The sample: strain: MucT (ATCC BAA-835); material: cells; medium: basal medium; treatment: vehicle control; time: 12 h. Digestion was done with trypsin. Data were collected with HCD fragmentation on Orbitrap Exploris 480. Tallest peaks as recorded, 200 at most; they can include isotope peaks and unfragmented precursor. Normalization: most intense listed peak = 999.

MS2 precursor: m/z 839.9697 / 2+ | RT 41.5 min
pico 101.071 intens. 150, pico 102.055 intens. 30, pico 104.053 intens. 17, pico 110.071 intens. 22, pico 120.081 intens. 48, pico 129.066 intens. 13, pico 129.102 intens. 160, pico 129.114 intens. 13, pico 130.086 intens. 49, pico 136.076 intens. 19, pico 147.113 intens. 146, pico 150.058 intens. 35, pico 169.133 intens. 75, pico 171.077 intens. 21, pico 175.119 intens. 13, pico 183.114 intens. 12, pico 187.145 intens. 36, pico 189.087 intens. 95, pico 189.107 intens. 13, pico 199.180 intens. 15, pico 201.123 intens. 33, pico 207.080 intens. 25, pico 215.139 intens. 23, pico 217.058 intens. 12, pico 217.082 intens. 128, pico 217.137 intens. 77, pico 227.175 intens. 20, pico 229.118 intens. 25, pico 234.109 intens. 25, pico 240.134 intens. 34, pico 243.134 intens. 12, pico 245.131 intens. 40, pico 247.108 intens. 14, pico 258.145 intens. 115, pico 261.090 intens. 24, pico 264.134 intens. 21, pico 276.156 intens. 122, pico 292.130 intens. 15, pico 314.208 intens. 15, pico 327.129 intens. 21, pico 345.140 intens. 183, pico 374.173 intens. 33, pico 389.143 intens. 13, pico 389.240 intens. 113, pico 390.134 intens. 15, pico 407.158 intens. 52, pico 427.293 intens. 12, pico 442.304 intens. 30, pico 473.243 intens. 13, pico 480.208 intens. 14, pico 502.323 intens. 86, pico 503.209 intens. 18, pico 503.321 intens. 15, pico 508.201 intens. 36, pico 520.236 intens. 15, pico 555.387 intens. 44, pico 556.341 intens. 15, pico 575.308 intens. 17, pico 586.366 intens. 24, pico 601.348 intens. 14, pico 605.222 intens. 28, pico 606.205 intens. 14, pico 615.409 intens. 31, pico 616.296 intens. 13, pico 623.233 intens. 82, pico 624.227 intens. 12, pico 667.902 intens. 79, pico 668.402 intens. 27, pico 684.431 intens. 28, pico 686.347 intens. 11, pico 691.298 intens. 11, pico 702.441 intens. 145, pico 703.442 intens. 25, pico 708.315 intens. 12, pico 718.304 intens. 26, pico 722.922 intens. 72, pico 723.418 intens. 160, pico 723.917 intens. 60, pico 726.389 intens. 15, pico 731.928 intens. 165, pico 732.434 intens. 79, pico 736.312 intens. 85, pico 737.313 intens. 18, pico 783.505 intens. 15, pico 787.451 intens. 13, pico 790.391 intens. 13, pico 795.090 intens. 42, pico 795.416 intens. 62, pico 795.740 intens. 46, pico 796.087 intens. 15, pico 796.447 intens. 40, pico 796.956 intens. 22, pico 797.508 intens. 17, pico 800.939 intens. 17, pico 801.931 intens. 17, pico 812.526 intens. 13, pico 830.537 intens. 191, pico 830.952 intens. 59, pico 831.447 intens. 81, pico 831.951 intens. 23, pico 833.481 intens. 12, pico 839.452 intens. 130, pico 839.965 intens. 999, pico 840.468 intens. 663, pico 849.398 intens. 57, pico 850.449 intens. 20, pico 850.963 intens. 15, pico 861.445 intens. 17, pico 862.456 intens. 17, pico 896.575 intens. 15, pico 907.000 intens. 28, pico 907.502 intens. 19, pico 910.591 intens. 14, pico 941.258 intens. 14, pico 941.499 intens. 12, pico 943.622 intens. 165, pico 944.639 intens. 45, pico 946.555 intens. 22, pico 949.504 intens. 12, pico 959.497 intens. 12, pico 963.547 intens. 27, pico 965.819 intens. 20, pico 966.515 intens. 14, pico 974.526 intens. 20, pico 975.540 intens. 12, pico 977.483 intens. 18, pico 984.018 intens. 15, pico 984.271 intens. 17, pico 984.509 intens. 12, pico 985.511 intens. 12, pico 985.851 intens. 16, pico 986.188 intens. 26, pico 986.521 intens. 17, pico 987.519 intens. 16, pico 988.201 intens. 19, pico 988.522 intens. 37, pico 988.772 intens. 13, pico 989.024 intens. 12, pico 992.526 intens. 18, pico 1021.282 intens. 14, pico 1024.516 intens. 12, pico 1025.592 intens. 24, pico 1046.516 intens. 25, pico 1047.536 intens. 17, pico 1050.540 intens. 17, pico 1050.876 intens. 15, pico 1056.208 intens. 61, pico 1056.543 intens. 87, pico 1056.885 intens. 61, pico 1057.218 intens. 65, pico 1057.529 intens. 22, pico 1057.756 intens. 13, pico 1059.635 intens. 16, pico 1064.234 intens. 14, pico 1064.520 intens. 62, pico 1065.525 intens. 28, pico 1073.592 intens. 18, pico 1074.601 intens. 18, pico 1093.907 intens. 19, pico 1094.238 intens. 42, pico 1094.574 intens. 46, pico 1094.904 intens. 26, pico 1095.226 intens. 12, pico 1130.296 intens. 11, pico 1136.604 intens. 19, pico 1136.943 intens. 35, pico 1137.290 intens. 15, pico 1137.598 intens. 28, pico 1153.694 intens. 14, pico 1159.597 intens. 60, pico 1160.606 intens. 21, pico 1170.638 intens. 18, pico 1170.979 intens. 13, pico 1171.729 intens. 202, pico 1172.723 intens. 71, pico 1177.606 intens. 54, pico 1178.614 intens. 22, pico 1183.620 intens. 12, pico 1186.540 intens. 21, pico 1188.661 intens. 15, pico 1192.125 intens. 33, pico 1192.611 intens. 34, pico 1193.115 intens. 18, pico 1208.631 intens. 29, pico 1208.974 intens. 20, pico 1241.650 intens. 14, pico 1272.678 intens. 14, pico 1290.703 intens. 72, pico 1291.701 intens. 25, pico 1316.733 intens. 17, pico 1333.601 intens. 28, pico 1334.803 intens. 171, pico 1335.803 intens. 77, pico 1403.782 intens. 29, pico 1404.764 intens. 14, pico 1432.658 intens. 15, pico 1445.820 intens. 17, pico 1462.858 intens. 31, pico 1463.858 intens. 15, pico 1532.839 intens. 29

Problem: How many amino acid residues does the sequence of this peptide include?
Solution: 14 residues in total.

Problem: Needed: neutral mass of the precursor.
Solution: Take the m/z, subtract 1.00728, multiply what remains by 2, and you get 1677.925 Da.

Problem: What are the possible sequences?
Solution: SEQYDLLKSILLEK [99%]

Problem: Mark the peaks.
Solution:
839.965,precursor²⁺
840.468,precursor²⁺ 13C
1171.729,y10
830.537,y7
345.140,b3
1334.803,y11
731.928,y12²⁺
943.622,y8
723.418,y12-NH3²⁺
129.102,y1-H2O
101.071,Imm-Q
147.113,y1
702.441,y6
217.082,b2
276.156,y2
258.145,y2-H2O
389.240,y3
189.087,a2
502.323,y4
736.312,b6
623.233,b5
831.447,precursor-NH3²⁺
667.902,y11²⁺
732.434,y12²⁺ 13C
1335.803,y11 13C
722.922,y12-H2O²⁺
1290.703,b11
1172.723,y10 13C
1064.520,b9
1159.597,b10-H2O
723.917,y12-NH3²⁺ 13C
830.952,precursor-H2O²⁺
849.398,b7
1177.606,b10
407.158,internal-QYD
130.086,y1-NH3
796.447,y13²⁺
508.201,b4
201.123,internal-SI
615.409,y5
1462.858,y12
442.304,internal-LLKS
102.055,Imm-E
1403.782,b12
1532.839,b13
605.222,b5-H2O
1065.525,b9 13C
684.431,y6-H2O
668.402,y11²⁺ 13C
718.304,b6-H2O
1291.701,b11 13C
703.442,y6 13C
1046.516,b9-H2O
229.118,internal-DL
586.366,y10²⁺
215.139,internal-LE-CO
831.951,precursor-NH3²⁺ 13C
1178.614,b10 13C
796.956,y13²⁺ 13C
1160.606,b10-H2O 13C
264.134,internal-QY-CO
327.129,b3-H2O
227.175,internal-LL
136.076,Imm-Y
737.313,b6 13C
977.483,b8
1445.820,y12-NH3
292.130,internal-QY
314.208,internal-SIL
1463.858,y12 13C
199.180,internal-LL-CO
1272.678,b11-H2O
480.208,a4
606.205,b5-NH3
787.451,y13-H2O²⁺
812.526,y7-H2O
183.114,internal-SI-H2O
959.497,b8-H2O
243.134,internal-LE
427.293,internal-SILL
949.504,a8

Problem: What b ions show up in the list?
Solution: b2, b3, b4, b5, b6, b7, b8, b9, b10, b11, b12 and b13.

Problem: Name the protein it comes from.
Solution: Orotate phosphoribosyltransferase (pyrE, B2UPP1), residues 2 to 15.

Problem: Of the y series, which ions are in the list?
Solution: y1, y2, y3, y4, y5, y6, y7, y8, y10, y11, y12 and y13.